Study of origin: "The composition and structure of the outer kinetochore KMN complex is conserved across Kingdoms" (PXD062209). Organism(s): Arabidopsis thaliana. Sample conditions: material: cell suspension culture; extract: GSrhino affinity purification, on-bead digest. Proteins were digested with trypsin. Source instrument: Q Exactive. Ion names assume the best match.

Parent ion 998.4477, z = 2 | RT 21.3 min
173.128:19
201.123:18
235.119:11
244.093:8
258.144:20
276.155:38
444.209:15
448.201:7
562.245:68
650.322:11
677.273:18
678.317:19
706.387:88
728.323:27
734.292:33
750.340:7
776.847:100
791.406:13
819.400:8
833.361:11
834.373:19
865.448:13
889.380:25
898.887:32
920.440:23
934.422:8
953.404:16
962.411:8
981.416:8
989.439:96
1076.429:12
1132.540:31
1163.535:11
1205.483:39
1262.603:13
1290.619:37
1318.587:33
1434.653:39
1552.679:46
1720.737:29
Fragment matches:
| m/z | ion |
|---|---|
| 276.155 | y2 +EK |
| 448.201 | y4 +GD |
| 562.245 | y6 +GG |
| 677.273 | y7 +N[Deamidated] |
| 734.292 | y8 +G |
| 833.361 | y9 +V |
| 962.411 | y10 +E |
| 1076.429 | y11 +N |
| 1205.483 | y12 +E |
| 1318.587 | y13 +L |
| 728.323 | y14 2+ +H |
| 1552.679 | y15 +P |
| 776.847 | y15 2+ |
| 201.123 | b2 +TV |
| 444.209 | b4 +EN |
| 678.317 | b6 +PH |
| 791.406 | b7 +L |
| 920.440 | b8 +E |
| 1163.535 | b10 +NE |
| 1262.603 | b11 +V |
| 1434.653 | b13 +GN[Deamidated] |
| 1720.737 | b17 |
| 258.144 | y2-H2O |
| 889.380 | y17-H2O 2+ |
| 173.128 | a2 |
| 650.322 | a6 |
| 989.439 | precursor-H2O 2+ |
| 235.119 | internal PH |
| 244.093 | internal EN |
Top hit: TVENPHLENEVGN[Deamidated]GGGDEK, 0.99
PTMs: deamidation on N13; Intensity explained: 75%; Bonds covered: 13 of 18; Residues whose order the peaks leave open: T1-V2, E3-N4, G16-D17, E18-K19